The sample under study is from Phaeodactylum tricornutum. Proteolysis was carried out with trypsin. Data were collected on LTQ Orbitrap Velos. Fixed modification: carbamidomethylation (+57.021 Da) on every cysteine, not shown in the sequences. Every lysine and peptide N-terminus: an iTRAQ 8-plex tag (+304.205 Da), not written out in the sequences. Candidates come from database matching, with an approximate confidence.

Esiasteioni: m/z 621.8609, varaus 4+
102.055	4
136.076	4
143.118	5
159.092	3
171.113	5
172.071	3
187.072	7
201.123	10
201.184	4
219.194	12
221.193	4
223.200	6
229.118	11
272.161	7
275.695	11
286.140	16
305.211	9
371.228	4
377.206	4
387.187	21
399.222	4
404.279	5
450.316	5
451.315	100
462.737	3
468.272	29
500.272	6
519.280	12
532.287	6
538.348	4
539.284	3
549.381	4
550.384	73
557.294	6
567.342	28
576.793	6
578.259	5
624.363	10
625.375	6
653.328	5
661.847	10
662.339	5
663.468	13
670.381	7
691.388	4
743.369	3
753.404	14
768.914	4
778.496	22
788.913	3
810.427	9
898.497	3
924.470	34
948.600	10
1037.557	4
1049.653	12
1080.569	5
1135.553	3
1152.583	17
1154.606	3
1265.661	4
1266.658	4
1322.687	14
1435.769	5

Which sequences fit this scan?
YVGEGNIDLGITGLDIVK, 99%

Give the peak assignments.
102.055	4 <imm. E>
136.076	4 <imm. Y>
143.118	5 <int(LG-28)>
159.092	3 <unknown>
171.113	5 <int(LG)>
172.071	3 <int(GN)>
187.072	7 <int(GE)>
201.123	10 <int(ID-28)>
201.184	4 <unknown>
219.194	12 <unknown>
221.193	4 <unknown>
223.200	6 <unknown>
229.118	11 <int(ID)>
272.161	7 <int(GIT)>
275.695	11 <y2^2>
286.140	16 <int(VGE)>
305.211	9 <whole tag>
371.228	4 <unknown>
377.206	4 <unknown>
387.187	21 <int(TGLD)>
399.222	4 <int(IDLG)>
404.279	5 <unknown>
450.316	5 <unknown>
451.315	100 <y1>
462.737	3 <unknown>
468.272	29 <b1>
500.272	6 <unknown>
519.280	12 <unknown>
532.287	6 <unknown>
538.348	4 <unknown>
539.284	3 <unknown>
549.381	4 <unknown>
550.384	73 <y2>
557.294	6 <unknown>
567.342	28 <b2>
576.793	6 <unknown>
578.259	5 <unknown>
624.363	10 <b3>
625.375	6 <unknown>
653.328	5 <unknown>
661.847	10 <unknown>
662.339	5 <unknown>
663.468	13 <y3>
670.381	7 <unknown>
691.388	4 <unknown>
743.369	3 <unknown>
753.404	14 <b4>
768.914	4 <unknown>
778.496	22 <y4>
788.913	3 <unknown>
810.427	9 <b5>
898.497	3 <unknown>
924.470	34 <b6>
948.600	10 <y6>
1037.557	4 <b7>
1049.653	12 <y7>
1080.569	5 <unknown>
1135.553	3 <b8-17>
1152.583	17 <b8>
1154.606	3 <unknown>
1265.661	4 <b9>
1266.658	4 <b9 M+1>
1322.687	14 <b10>
1435.769	5 <b11>